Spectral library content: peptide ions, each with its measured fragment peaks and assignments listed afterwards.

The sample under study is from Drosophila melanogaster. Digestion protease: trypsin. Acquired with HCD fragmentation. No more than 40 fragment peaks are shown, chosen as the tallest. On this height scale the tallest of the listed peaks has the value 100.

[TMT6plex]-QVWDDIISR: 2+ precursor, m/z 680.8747
106.120: 19
106.123: 16
110.072: 13
115.087: 14
116.071: 17
120.081: 18
120.741: 22
136.076: 15
138.605: 16
158.092: 40 (y(1)-NH3)
159.092: 48 (imm W)
160.750: 13
175.119: 100 (y(1))
176.160: 26
188.160: 24
188.658: 18
199.181: 23 (int. II-CO)
201.123: 33 (int. IS)
227.175: 17 (int. II)
230.170: 99 (cleaved tag)
245.124: 29 (y(2)-NH3)
262.151: 16 (y(2))
286.155: 18 (int. VW)
299.171: 16
330.234: 46 (a(1))
358.228: 61 (b(1))
375.236: 22 (y(3))
400.113: 20
417.141: 29 (int. WDD)
429.303: 15 (a(2))
457.297: 44 (b(2))
488.319: 74 (y(4))
516.208: 14 (int. VWDD)
603.346: 15 (y(5))
656.905: 14
758.405: 33 (b(4))
801.642: 15
873.431: 94 (b(5))
999.709: 13
1225.682: 14
Certainty: firm, 99%

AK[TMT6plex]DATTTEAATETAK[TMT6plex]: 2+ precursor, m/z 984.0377
110.072: 20
138.055: 13
175.119: 13
176.160: 16
186.153: 13
227.858: 18
230.170: 100 (cleaved tag)
273.213: 12
301.208: 19
376.276: 35 (y(1))
429.303: 30 (b(2))
447.312: 38 (y(2))
544.331: 55 (b(3))
548.362: 25 (y(3))
555.263: 14
615.367: 12 (b(4))
639.366: 12
716.416: 11 (b(5))
778.456: 13 (y(5))
779.455: 14
828.443: 14
849.490: 13 (y(6))
850.491: 14 (y(6) M+1)
873.465: 19
920.526: 18 (y(7))
962.529: 24
966.466: 32
967.447: 21
975.537: 29
1047.553: 15 (b(8))
1118.597: 14 (b(9))
1119.594: 21
1189.636: 11 (b(10))
1190.634: 20
1252.675: 15
1424.754: 25
1555.251: 12
1809.945: 29
1810.947: 38
1812.956: 15
Certainty: firm, 99%

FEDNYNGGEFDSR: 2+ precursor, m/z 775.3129
120.081: 100 (imm F)
136.076: 18 (imm Y)
158.093: 6 (y(1)-NH3)
173.129: 5
175.119: 12 (y(1))
195.077: 5
213.087: 20
217.097: 5
226.119: 7
227.067: 5
230.077: 8 (int. DN)
230.170: 23
231.098: 5
244.093: 5 (int. GGE)
244.130: 7
245.125: 6 (y(2)-NH3)
249.124: 29 (a(2))
262.151: 62 (y(2))
277.119: 13 (b(2))
312.156: 4
341.110: 5
376.276: 20
377.179: 5 (y(3))
392.145: 7 (b(3))
504.335: 12
524.247: 7 (y(4))
603.404: 9
604.408: 9
710.311: 7 (y(6))
717.491: 7
767.333: 22 (y(7))
846.534: 6
847.537: 6
864.350: 9 (y(8)-NH3)
881.376: 22 (y(8))
975.576: 6
976.579: 8
1044.440: 10 (y(9))
1158.483: 7 (y(10))
1273.510: 8 (y(11))
Certainty: firm, 99%